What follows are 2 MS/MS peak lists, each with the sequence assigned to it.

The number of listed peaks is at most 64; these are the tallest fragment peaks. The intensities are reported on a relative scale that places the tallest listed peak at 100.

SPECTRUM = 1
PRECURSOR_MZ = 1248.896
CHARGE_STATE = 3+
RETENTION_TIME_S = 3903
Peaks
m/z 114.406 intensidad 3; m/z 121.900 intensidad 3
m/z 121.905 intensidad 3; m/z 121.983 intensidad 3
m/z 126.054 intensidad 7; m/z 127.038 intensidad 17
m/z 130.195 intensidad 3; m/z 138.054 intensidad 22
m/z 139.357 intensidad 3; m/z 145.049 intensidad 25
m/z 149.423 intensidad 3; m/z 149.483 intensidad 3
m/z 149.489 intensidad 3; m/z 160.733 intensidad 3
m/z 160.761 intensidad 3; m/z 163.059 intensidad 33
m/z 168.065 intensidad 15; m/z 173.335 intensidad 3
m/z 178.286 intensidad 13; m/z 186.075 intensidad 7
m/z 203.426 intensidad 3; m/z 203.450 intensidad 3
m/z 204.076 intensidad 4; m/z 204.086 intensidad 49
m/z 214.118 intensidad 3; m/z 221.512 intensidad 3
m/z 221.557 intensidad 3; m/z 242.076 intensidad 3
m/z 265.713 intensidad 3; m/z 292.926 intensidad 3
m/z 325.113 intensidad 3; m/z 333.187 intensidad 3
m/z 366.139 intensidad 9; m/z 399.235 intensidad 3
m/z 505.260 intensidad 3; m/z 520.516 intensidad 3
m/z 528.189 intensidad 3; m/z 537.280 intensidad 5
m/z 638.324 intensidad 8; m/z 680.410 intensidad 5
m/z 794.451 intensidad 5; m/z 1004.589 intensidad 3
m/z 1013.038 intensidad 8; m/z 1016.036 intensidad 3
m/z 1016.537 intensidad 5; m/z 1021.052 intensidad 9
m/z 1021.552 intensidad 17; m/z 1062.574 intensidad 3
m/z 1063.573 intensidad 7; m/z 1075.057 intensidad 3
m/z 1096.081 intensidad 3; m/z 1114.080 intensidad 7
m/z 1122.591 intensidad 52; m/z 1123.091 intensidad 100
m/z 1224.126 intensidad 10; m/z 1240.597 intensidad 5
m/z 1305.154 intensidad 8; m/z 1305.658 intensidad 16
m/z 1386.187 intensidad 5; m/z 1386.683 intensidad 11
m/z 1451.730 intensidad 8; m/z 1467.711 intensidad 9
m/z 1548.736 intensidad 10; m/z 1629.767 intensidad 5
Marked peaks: 333.187 -> y3; 537.280 -> y5; 638.324 -> y6; 214.118 -> b2; 399.235 -> b4; 680.410 -> b7; 794.451 -> b8; 1004.589 -> b10; 138.054 -> HexNAc fragment oxonium; 168.065 -> HexNAc-2H2O oxonium; 186.075 -> HexNAc-H2O oxonium; 204.086 -> HexNAc oxonium; 366.139 -> HexHexNAc oxonium; 528.189 -> Hex2HexNAc oxonium; 1021.052 -> Y0^2; 1122.591 -> Y1^2; 1224.126 -> Y2^2; 1305.154 -> Y3^2; 1386.187 -> Y4^2; 1021.552 -> Y0^2+i; 1123.091 -> Y1^2+i; 1305.658 -> Y3^2+i; 1386.683 -> Y4^2+i
Assignment: VNKGPLANPIWN(HexNAc2Hex8)VTGFTGR isolated at M+1 [90%]
Elemental formula: C157H251N29O75
Share of listed intensity explained: 61%
Protein match: Receptor-type tyrosine-protein phosphatase kappa (PTPRK, Q15262)

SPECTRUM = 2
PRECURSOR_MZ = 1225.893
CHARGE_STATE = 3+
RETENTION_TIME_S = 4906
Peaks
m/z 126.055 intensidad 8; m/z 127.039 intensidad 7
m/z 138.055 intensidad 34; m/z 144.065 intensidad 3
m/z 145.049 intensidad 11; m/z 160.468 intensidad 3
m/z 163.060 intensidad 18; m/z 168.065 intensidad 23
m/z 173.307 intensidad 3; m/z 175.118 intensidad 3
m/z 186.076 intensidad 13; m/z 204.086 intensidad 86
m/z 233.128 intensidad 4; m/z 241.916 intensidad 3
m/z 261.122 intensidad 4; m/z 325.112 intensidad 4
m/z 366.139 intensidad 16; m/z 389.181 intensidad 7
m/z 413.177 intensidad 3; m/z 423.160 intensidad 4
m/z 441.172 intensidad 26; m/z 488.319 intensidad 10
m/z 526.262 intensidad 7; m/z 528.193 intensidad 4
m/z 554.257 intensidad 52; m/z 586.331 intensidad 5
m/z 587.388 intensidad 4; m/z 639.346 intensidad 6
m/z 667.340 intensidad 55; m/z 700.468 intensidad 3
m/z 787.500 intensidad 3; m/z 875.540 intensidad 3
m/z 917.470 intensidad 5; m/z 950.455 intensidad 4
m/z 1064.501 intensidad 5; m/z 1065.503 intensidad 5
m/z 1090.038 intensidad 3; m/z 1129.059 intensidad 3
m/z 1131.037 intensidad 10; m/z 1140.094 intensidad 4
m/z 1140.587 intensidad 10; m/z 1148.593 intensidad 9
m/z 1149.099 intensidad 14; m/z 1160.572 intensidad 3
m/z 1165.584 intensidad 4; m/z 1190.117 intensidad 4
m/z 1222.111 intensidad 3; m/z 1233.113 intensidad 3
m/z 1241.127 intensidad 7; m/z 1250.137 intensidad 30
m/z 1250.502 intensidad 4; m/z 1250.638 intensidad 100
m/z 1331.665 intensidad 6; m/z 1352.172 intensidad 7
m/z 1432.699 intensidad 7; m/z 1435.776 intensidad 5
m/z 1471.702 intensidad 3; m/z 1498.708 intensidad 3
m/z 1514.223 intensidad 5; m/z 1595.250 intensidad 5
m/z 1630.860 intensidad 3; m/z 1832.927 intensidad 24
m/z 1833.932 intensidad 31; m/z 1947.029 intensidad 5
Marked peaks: 175.118 -> y1; 488.319 -> y4; 587.388 -> y5; 700.468 -> y6; 787.500 -> y7; 441.172 -> b4; 554.257 -> b5; 667.340 -> b6; 950.455 -> b9; 1064.501 -> b10; 423.160 -> b4-H2O; 413.177 -> a4; 526.262 -> a5; 639.346 -> a6; 138.055 -> HexNAc fragment oxonium; 144.065 -> HexNAc fragment oxonium; 168.065 -> HexNAc-2H2O oxonium; 186.076 -> HexNAc-H2O oxonium; 204.086 -> HexNAc oxonium; 366.139 -> HexHexNAc oxonium; 528.193 -> Hex2HexNAc oxonium; 1148.593 -> Y0^2; 1250.137 -> Y1^2; 1432.699 -> Y3^2; 1065.503 -> b10+i; 1149.099 -> Y0^2+i; 1250.638 -> Y1^2+i
Assignment: DSTHIIPGENPFN(HexNAc2Hex6)SSLVSLIR isolated at M+1 [90%]
Elemental formula: C153H248N30O73
Share of listed intensity explained: 68%
Protein match: Teneurin-2 (TENM2, Q9NT68)

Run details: Species: Homo sapiens. Digestion: trypsin. Which instrument and fragmentation? Orbitrap Fusion Lumos and HCD.